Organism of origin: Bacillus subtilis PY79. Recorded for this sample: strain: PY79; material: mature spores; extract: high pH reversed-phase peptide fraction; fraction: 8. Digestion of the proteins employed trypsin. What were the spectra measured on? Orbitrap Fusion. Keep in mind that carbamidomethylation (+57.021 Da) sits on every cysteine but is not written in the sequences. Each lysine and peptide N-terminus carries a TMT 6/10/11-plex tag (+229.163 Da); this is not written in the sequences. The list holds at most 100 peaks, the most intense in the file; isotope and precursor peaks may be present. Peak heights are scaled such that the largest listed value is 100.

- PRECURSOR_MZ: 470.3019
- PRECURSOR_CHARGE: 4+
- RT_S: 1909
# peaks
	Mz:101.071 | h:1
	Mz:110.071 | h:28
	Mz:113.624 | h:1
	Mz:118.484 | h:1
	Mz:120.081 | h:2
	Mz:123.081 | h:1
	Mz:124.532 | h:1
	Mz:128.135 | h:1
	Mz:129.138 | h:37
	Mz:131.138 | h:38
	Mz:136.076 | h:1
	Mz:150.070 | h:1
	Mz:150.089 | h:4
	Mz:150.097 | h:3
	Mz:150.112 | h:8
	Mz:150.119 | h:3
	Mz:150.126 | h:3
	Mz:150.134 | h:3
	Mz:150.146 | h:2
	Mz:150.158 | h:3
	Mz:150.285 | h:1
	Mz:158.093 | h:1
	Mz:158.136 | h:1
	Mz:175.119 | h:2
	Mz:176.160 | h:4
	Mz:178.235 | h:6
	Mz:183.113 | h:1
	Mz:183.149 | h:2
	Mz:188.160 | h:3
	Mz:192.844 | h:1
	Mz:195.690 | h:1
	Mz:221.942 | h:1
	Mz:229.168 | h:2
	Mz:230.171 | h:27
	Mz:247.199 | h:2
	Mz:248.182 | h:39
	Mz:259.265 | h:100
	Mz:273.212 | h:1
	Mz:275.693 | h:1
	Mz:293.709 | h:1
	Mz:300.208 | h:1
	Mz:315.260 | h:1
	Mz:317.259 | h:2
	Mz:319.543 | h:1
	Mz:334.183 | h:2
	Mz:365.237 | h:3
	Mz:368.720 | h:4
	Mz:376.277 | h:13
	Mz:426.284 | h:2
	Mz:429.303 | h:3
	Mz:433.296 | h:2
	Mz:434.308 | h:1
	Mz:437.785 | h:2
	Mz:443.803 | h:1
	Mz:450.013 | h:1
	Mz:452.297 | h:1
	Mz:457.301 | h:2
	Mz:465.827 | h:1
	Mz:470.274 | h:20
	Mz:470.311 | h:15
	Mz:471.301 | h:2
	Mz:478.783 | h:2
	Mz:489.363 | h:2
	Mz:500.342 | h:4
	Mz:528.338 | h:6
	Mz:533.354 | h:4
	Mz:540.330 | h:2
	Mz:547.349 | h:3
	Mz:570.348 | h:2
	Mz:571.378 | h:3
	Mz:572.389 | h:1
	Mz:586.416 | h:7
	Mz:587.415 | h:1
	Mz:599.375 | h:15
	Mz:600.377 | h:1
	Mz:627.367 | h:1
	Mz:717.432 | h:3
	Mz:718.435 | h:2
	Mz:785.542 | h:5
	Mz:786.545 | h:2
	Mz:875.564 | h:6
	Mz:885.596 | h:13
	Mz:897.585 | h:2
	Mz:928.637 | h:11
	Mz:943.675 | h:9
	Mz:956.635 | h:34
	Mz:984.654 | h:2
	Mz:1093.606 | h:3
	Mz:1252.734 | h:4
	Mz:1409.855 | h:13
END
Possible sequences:
- KLGGAAHAQPIK | 98%
Elemental formula: C77[13C]12H151N20[15N]3O20; Calculated monoisotopic mass: 1877.1819 Da; Mass error: -1.8 ppm; Share of listed intensity explained: 38%; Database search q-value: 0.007; Protein match: Glucose-6-phosphate 1-dehydrogenase (zwf, P54547); Protein's organism: Bacillus subtilis; Precursor neutral mass: 1877.178 Da
Assignments: 131.14 [reporter], 129.14 [reporter], 956.64 [b6], 110.07 [Imm-H], 230.17 [tag ion], 376.28 [y1], 885.60 [b5], 928.64 [a6], 586.42 [y3], 547.35 [b7++], 365.24 [b7+++], 489.36 [y2], 293.71 [y3++], 101.07 [Imm-Q], 128.14 [reporter], 587.42 [y3 isotope]